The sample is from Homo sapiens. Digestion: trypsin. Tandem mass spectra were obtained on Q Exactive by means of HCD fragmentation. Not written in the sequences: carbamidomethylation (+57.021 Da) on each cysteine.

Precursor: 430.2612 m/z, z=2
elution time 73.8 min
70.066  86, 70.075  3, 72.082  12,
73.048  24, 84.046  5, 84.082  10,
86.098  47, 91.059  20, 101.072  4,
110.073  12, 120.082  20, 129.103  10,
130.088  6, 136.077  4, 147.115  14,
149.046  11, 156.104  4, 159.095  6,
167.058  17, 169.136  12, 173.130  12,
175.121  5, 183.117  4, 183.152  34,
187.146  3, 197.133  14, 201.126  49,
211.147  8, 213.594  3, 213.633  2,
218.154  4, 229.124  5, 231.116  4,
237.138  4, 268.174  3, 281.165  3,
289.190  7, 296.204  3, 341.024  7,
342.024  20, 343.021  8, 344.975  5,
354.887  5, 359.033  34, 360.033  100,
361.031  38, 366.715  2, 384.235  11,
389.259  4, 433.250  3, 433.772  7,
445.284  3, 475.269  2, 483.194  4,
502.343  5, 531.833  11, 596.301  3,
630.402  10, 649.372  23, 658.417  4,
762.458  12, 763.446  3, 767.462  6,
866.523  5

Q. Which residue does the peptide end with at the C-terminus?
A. The residue is lysine (K).

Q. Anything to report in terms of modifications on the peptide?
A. No reportable modification.

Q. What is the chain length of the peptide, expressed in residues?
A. Length: 9 residues.

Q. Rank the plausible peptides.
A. PLGFGVAAK
ID confidence: very strong, 99%

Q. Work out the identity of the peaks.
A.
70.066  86 imm. P, 70.075  3 ?, 72.082  12 imm. V,
73.048  24 ?, 84.046  5 ?, 84.082  10 imm. K-NH3,
86.098  47 imm. L/I, 91.059  20 ?, 101.072  4 ?,
110.073  12 ?, 120.082  20 imm. F, 129.103  10 y1-H2O,
130.088  6 y1-NH3, 136.077  4 ?, 147.115  14 y1,
149.046  11 ?, 156.104  4 ?, 159.095  6 ?,
167.058  17 ?, 169.136  12 ?, 173.130  12 ?,
175.121  5 ?, 183.117  4 ?, 183.152  34 a2,
187.146  3 ?, 197.133  14 ?, 201.126  49 y2-NH3,
211.147  8 b2, 213.594  3 ?, 213.633  2 ?,
218.154  4 y2, 229.124  5 ?, 231.116  4 ?,
237.138  4 ?, 268.174  3 b3, 281.165  3 ?,
289.190  7 y3, 296.204  3 ?, 341.024  7 ?,
342.024  20 ?, 343.021  8 ?, 344.975  5 ?,
354.887  5 ?, 359.033  34 ?, 360.033  100 ?,
361.031  38 ?, 366.715  2 ?, 384.235  11 ?,
389.259  4 ?, 433.250  3 ?, 433.772  7 ?,
445.284  3 y5, 475.269  2 ?, 483.194  4 ?,
502.343  5 ?, 531.833  11 ?, 596.301  3 ?,
630.402  10 ?, 649.372  23 y7, 658.417  4 ?,
762.458  12 y8, 763.446  3 ?, 767.462  6 ?,
866.523  5 ?